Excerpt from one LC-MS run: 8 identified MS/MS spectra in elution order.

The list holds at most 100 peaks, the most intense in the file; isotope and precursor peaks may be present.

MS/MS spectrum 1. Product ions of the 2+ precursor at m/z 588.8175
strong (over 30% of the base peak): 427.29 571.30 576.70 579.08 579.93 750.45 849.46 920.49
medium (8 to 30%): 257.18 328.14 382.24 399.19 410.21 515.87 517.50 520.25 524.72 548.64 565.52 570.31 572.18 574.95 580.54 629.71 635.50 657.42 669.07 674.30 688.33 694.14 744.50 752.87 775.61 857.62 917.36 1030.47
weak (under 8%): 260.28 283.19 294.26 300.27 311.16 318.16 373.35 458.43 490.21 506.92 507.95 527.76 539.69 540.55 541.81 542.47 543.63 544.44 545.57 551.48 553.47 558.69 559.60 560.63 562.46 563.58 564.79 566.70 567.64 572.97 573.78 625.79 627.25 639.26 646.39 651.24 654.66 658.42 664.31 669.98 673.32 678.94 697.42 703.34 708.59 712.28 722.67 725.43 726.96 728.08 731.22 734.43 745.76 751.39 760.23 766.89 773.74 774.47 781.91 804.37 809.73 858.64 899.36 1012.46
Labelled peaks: 257.18 -> b3 | 260.28 -> y2 | 311.16 -> b4-17 | 328.14 -> b4 | 373.35 -> y3 | 410.21 -> b5-17 | 427.29 -> b5 | 520.25 -> y4 | 524.72 -> y9(2+) | 635.50 -> y5 | 639.26 -> b7-18 | 657.42 -> b7 | 658.42 -> b7 M+1 | 750.45 -> y6 | 751.39 -> y6 M+1 | 804.37 -> b8 | 849.46 -> y7 | 899.36 -> b9-18 | 917.36 -> b9 | 920.49 -> y8 | 1012.46 -> b10-18 | 1030.47 -> b10
Likeliest peptide: AGQAVDDFILK
Chance of being right: 99%
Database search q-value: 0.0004 | Measured neutral mass: 1175.620 Da

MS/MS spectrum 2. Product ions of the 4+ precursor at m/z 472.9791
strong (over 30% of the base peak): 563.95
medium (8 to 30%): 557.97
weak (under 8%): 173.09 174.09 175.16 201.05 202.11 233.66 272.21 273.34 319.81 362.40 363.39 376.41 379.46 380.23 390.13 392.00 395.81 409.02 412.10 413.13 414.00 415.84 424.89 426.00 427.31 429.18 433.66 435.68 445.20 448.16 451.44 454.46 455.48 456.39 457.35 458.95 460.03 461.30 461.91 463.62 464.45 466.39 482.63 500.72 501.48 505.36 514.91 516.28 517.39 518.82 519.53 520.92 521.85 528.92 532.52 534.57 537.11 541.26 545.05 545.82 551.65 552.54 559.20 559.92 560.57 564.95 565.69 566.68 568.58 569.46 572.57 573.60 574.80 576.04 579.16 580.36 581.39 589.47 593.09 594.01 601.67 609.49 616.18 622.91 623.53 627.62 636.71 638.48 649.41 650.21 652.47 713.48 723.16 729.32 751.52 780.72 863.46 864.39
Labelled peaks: 173.09 -> a2 | 201.05 -> b2 | 520.92 -> y13(3+) | 557.97 -> y14-18(3+) or y14-17(3+) | 563.95 -> y14(3+) | 601.67 -> y15(3+)
Likeliest peptide: SLEDFIKDDTSGDYRK
Chance of being right: 90%
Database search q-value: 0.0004 | Measured neutral mass: 1887.887 Da

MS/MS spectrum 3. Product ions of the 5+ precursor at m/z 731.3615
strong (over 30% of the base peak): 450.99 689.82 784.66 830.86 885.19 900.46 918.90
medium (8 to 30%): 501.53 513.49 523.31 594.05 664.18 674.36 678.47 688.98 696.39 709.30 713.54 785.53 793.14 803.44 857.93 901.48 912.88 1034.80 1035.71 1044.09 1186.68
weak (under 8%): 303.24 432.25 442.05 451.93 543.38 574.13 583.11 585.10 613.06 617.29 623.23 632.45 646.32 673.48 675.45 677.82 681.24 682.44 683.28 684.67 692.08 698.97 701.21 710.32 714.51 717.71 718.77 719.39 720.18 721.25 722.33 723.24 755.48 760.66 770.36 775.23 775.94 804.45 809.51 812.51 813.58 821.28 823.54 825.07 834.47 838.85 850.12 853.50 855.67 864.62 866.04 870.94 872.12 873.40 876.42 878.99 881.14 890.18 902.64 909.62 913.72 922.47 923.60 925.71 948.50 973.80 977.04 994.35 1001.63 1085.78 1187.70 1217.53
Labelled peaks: 303.24 -> y2 | 432.25 -> y3 | 450.99 -> y8(2+) | 501.53 -> y9(2+) | 617.29 -> y5 | 646.32 -> b6 | 674.36 -> y6 | 675.45 -> y6 M+1 | 678.47 -> b12(2+) | 784.66 -> b14(2+) | 793.14 -> b22(3+) | 803.44 -> y7 | 804.45 -> y7 M+1 | 809.51 -> b7 | 830.86 -> b23(3+) | 885.19 -> b24(3+) | 900.46 -> y8 | 901.48 -> y8 M+1 | 918.90 -> b17(2+) or b25(3+) | 1001.63 -> y9 | 1034.80 -> y19-18(2+)
Likeliest peptide: HAHGDQYKATDMVIPGNGKLELIYTPEGGQEQR
Chance of being right: 98%
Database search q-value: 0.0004 | Measured neutral mass: 3651.771 Da

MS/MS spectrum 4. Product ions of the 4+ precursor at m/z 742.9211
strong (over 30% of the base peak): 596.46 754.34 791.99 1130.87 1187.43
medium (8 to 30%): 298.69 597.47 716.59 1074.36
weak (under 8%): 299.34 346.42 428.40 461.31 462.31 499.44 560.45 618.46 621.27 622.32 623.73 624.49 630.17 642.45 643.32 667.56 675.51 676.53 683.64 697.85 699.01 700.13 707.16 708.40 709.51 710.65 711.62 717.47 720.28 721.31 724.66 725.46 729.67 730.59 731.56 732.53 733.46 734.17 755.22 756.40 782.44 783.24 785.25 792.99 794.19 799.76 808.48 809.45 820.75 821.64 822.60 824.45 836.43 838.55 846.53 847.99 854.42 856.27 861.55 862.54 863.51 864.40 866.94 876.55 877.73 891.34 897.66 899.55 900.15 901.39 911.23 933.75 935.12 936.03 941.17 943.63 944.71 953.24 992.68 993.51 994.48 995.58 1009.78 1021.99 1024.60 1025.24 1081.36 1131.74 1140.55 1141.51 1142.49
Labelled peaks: 298.69 -> y6(2+) | 428.40 -> y4 | 596.46 -> y6 | 597.47 -> y6 M+1 | 709.51 -> y7 | 710.65 -> y7 M+1 | 716.59 -> b22(3+) | 754.34 -> b23(3+) | 782.44 -> b16(2+) | 791.99 -> b24(3+) | 822.60 -> y8 | 1024.60 -> b21(2+) | 1074.36 -> b22(2+) | 1130.87 -> b23(2+) | 1187.43 -> b24(2+)
Likeliest peptide: AKVTGHLGSDQLADAVKGADLVLIPAGVPR
Chance of being right: 99%
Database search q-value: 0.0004 | Protein match: Malate dehydrogenase, mitochondrial (CGI_10015004, K1R4Z3) | Measured neutral mass: 2967.655 Da

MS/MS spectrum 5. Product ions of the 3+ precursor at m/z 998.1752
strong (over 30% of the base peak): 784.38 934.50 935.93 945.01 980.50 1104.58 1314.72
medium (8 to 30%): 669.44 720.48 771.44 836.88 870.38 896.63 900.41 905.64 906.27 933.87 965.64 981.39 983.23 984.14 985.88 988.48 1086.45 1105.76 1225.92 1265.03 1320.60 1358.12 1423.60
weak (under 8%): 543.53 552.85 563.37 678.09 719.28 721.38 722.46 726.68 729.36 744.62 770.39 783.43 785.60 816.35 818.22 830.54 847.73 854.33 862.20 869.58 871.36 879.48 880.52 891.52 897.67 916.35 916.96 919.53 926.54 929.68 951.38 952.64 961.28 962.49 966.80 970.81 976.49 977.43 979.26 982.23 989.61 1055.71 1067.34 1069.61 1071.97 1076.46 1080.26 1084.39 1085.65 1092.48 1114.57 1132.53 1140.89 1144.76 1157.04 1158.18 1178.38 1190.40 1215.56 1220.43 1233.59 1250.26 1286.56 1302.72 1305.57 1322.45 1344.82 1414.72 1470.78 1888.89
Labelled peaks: 563.37 -> y5 | 729.36 -> b6 | 771.44 -> b15(2+) | 816.35 -> b7 | 836.88 -> b16(2+) | 880.52 -> b17(2+) | 906.27 -> y27(3+) | 935.93 -> b18-18(2+) | 945.01 -> b18(2+) | 1086.45 -> b21(2+) or y11-18 | 1104.58 -> y11 | 1105.76 -> y11 M+1 | 1114.57 -> b22(2+) | 1158.18 -> b23(2+) | 1233.59 -> y12 | 1265.03 -> b25(2+) | 1302.72 -> y13-18 | 1314.72 -> b26(2+) | 1320.60 -> y13 | 1358.12 -> b27(2+) | 1423.60 -> b28(2+) | 1470.78 -> b14 | 1888.89 -> b18
Likeliest peptide: YLPELISGEKVGALAMSEPNAGSDVVSMK
Chance of being right: 99%
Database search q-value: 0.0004 | Measured neutral mass: 2991.504 Da

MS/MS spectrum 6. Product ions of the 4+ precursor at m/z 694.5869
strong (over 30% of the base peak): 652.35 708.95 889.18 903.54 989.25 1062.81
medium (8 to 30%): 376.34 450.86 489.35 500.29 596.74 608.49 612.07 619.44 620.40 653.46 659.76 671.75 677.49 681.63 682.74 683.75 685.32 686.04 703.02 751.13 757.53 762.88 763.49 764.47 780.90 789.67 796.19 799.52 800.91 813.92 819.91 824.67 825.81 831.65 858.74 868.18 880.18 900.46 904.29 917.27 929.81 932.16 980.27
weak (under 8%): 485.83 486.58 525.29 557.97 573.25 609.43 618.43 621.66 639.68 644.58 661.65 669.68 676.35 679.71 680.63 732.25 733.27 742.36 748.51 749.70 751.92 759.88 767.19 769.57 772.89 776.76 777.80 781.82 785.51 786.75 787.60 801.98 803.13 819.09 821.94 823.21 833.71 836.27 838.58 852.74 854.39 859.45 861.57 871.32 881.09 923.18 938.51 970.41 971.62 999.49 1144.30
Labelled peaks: 376.34 -> y3 | 450.86 -> b8(2+) | 489.35 -> y4 | 500.29 -> b9(2+) | 608.49 -> b11(2+) | 652.35 -> y5 | 653.46 -> y5 M+1 | 708.95 -> b19(3+) | 751.13 -> b13-18(2+) | 780.90 -> y13(2+) | 799.52 -> y6 | 824.67 -> b14(2+) | 831.65 -> y14(2+) | 868.18 -> b15(2+) | 889.18 -> y15(2+) | 900.46 -> b8 | 903.54 -> b16(2+) | 932.16 -> b17(2+) | 938.51 -> y16(2+) | 970.41 -> y8 | 989.25 -> b18(2+) | 999.49 -> b9 | 1062.81 -> b19(2+)
Likeliest peptide: DSVAREELVDTFRESAGNFYINDK
Chance of being right: 99%
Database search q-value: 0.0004 | Measured neutral mass: 2774.318 Da

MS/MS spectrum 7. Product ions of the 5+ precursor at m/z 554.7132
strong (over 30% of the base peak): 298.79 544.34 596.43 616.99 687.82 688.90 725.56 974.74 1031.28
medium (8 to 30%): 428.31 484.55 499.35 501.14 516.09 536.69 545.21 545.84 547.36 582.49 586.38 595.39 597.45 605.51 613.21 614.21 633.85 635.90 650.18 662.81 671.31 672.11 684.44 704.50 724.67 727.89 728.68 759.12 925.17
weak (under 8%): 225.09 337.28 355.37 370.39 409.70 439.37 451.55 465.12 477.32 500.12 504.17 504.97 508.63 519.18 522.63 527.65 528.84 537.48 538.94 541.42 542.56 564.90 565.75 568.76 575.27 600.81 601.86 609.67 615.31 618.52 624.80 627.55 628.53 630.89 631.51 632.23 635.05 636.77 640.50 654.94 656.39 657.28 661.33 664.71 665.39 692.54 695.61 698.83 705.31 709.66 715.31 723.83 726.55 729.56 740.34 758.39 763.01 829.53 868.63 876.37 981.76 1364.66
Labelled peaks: 298.79 -> y6(2+) | 428.31 -> y4 | 499.35 -> y5 | 547.36 -> b6-18 | 596.43 -> y6 | 597.45 -> y6 M+1 | 616.99 -> b19(3+) | 650.18 -> b20(3+) | 687.82 -> b21(3+) | 725.56 -> b22(3+) | 868.63 -> b18(2+) | 925.17 -> b19(2+) | 974.74 -> b20(2+) | 1031.28 -> b21(2+) | 1364.66 -> b14
Likeliest peptide: VTGHLGSDQLADAVKGADLVLIPAGVPR
Chance of being right: 90%
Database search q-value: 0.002 | Protein match: Malate dehydrogenase, mitochondrial (CGI_10015004, K1R4Z3) | Measured neutral mass: 2768.530 Da

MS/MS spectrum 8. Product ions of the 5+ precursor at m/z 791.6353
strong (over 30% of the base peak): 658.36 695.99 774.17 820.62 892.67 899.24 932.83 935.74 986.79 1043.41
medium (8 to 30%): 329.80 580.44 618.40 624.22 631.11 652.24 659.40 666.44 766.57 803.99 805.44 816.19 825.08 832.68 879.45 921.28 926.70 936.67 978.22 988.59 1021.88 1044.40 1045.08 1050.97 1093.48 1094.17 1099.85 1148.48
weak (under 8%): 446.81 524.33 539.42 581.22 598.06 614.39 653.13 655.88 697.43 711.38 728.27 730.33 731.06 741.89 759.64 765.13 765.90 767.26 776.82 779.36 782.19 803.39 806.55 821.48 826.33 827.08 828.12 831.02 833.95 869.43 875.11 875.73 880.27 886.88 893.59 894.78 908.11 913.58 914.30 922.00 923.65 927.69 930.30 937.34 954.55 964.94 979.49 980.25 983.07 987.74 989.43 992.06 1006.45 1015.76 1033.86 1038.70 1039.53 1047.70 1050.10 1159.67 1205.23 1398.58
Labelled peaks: 329.80 -> y5(2+) | 580.44 -> y10(2+) | 631.11 -> y11(2+) | 658.36 -> y5 | 659.40 -> y5 M+1 | 666.44 -> y12(2+) | 695.99 -> b21(3+) | 774.17 -> y14(2+) | 805.44 -> y6 | 806.55 -> y6 M+1 | 832.68 -> b25(3+) | 879.45 -> b18(2+) | 892.67 -> y7 | 893.59 -> y7 M+1 | 899.24 -> b27(3+) | 921.28 -> b19-18(2+) | 932.83 -> b28(3+) | 935.74 -> y27(3+) or y17(2+) | 954.55 -> b9 | 986.79 -> b20(2+) | 988.59 -> b30(3+) | 1021.88 -> b31(3+) | 1043.41 -> b21(2+) | 1050.97 -> b32(3+) | 1148.48 -> b23(2+) or y21(2+) | 1159.67 -> y10
Likeliest peptide: GLDVDKINVPVIGGHSGVTIIPLLSQATPAVSFPQEER
Chance of being right: 99%
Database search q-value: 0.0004 | Measured neutral mass: 3953.140 Da

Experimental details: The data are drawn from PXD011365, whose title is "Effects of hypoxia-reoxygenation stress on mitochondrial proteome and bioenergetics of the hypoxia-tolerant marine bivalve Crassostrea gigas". Organism: Magallana gigas. Peptides were produced with trypsin as the protease. Ions fragmented via CID. Expect fragment mass errors of up to 0.5 m/z.